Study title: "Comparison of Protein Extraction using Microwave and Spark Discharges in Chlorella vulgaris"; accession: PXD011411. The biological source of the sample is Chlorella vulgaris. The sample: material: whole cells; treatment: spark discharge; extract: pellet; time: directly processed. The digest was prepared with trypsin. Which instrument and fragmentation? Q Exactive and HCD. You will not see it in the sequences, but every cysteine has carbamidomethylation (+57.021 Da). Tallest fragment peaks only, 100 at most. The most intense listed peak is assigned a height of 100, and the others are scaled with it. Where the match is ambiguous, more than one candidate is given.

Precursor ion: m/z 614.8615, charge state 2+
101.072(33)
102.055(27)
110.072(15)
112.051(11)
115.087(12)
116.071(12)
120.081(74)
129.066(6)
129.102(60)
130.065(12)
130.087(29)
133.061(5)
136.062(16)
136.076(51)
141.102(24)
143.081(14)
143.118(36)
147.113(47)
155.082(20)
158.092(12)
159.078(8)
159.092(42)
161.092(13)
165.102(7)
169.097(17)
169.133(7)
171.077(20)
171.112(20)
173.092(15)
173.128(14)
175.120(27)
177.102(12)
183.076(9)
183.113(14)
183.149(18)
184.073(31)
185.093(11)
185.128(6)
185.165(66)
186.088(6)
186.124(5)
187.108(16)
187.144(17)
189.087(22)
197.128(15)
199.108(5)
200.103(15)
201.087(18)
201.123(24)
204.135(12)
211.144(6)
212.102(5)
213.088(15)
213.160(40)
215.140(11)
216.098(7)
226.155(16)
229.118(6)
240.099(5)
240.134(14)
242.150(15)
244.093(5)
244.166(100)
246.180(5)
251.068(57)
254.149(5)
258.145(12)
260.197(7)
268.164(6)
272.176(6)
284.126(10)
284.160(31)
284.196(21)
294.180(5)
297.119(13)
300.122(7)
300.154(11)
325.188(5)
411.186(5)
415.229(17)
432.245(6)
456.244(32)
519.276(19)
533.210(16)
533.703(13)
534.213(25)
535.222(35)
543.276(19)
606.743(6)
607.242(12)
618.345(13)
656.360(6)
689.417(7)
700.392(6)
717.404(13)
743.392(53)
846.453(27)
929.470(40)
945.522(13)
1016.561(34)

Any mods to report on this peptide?
Negative.

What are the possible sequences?
IVAVEVVSGLDK 0.99

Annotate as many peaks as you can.
a2 (185.165), y1-H2O (129.102), y1 (147.113), b2 (213.160), y10 (1016.561), y1-NH3 (130.087), immonium E (102.055), y8 (846.453), b3 (284.196), y5 (519.276), y6 (618.345), y9 (945.522), y4 (432.245), y7-NH3 (700.392)